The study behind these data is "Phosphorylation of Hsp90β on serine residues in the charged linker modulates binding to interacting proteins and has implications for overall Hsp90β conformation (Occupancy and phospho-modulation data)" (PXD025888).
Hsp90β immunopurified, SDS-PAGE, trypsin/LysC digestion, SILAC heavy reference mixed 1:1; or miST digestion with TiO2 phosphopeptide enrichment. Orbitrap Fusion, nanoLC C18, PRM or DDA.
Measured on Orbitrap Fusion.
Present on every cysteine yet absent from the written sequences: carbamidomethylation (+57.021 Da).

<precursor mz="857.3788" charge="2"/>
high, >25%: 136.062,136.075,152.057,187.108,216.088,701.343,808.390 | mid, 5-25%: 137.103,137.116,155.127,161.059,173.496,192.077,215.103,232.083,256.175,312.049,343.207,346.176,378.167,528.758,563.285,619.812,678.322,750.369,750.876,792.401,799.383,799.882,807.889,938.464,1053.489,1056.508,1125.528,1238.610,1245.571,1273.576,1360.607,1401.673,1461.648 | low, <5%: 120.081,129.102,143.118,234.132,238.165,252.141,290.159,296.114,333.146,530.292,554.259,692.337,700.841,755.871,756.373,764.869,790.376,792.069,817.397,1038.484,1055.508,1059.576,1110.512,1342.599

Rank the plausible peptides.
DVYLS(+79.97)PR(+10.01)DDGYSTK(+8.01)
Confidence in the match: 99%
Other candidates: none

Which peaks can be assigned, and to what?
{"precursor-H3PO4++": 808.390, "Imm-Y": 136.075, "y12-H3PO4++": 701.343, "a2+": 187.108, "y1-H2O+": 137.116, "y1+": 155.127, "y9+": 1056.508, "y3+": 343.207, "y2+": 256.175, "y11-H3PO4++": 619.812, "b9-H3PO4+": 1053.489, "y13-H3PO4++": 750.876, "y11-H3PO4+": 1238.610, "b2+": 215.103, "y9++": 528.758, "b11-H3PO4+": 1273.576, "y10-H3PO4+": 1125.528, "b3+": 378.167, "y12-H3PO4+": 1401.673, "y6+": 678.322, "b12-H3PO4+": 1360.607, "b8-H3PO4+": 938.464, "b13-H3PO4+": 1461.648, "b10-H3PO4+": 1110.512, "y2-H2O+": 238.165}

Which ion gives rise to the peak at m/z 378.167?
Ion: b3+. m/z: 378.167. Corresponds to the first 3 residues (DVY), charge 1+.

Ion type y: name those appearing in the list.
y1, y2, y3, y6 and y9.